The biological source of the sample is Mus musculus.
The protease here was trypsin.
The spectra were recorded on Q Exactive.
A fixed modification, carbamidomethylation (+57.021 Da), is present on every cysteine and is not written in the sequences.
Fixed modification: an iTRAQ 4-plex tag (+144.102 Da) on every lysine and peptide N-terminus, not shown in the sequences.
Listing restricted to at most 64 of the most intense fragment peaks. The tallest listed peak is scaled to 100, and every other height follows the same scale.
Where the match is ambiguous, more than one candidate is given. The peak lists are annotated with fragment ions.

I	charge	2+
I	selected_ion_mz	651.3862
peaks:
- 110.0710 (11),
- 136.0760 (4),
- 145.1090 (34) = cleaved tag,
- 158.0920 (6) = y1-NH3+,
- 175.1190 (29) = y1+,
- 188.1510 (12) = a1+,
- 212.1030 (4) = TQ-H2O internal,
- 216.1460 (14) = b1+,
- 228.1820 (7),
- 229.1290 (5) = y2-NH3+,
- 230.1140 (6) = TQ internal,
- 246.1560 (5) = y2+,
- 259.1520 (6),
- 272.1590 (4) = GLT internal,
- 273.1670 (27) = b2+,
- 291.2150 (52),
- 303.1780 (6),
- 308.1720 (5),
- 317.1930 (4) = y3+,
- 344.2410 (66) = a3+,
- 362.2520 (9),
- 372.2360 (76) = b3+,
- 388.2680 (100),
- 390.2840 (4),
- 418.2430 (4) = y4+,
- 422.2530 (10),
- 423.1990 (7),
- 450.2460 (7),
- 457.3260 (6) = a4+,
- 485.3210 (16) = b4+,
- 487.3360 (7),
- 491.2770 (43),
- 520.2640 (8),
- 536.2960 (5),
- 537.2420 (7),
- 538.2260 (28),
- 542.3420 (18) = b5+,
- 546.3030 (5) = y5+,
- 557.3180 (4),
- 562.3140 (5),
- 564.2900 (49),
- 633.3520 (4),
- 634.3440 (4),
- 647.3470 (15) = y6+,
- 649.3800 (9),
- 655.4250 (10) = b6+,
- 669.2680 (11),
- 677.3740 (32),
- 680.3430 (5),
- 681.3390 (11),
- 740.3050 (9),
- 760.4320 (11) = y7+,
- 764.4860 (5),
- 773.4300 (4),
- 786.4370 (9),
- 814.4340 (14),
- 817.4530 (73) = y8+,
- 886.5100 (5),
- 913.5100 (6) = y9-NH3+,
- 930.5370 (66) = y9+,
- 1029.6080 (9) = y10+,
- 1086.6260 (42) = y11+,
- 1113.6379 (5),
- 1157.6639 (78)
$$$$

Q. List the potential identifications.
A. AGVIGLTQTAAR, very high, 99%

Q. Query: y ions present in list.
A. y1, y2, y3, y4, y5, y6, y7, y8, y9, y10 and y11.

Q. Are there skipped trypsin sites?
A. The peptide contains none.

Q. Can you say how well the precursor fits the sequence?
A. The m/z should be 651.3865 in theory, so the error is -0.5 ppm.